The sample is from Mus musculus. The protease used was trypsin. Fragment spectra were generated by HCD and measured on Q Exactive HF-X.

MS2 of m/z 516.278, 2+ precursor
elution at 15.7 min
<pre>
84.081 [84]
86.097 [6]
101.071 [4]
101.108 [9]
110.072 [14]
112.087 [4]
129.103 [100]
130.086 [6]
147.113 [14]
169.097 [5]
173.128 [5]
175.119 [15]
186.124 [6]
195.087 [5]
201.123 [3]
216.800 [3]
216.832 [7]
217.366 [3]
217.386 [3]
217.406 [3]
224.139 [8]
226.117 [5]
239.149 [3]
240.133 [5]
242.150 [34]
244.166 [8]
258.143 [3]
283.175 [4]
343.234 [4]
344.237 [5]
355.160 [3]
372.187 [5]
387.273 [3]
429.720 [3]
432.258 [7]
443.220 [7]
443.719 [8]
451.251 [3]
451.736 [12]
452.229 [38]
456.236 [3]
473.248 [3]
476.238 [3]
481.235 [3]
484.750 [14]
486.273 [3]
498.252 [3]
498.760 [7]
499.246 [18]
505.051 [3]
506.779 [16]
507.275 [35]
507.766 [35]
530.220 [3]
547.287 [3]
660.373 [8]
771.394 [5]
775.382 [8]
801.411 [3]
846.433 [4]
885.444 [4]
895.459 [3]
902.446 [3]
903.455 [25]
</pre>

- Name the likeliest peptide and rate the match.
  KGADLDREK 99%

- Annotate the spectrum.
  147.113 -> y1, 432.258 -> y3, 547.287 -> y4, 660.373 -> y5, 846.433 -> y7, 903.455 -> y8, 452.229 -> y8++, 186.124 -> b2, 372.187 -> b4, 885.444 -> b8, 443.220 -> b8++, 129.103 -> y1-H2O, 130.086 -> y1-NH3, 258.143 -> y2-H2O, 443.719 -> y8-NH3++, 169.097 -> b2-NH3, 239.149 -> b3-H2O, 240.133 -> b3-NH3, 355.160 -> b4-NH3, 101.108 -> a1, 507.275 -> prec-H2O++, 507.766 -> prec-NH3++, 84.081 -> imm. K-NH3, 86.097 -> imm. L/I, 112.087 -> imm. R-NH3

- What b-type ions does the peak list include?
  b2, b4 and b8.

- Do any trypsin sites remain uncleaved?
  Missed cleavages: 2; C-terminal to K1 and R7.

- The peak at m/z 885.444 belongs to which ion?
  The peak at m/z 885.444 is the ion b8, which here means the first 8 residues (KGADLDRE), charge 1+.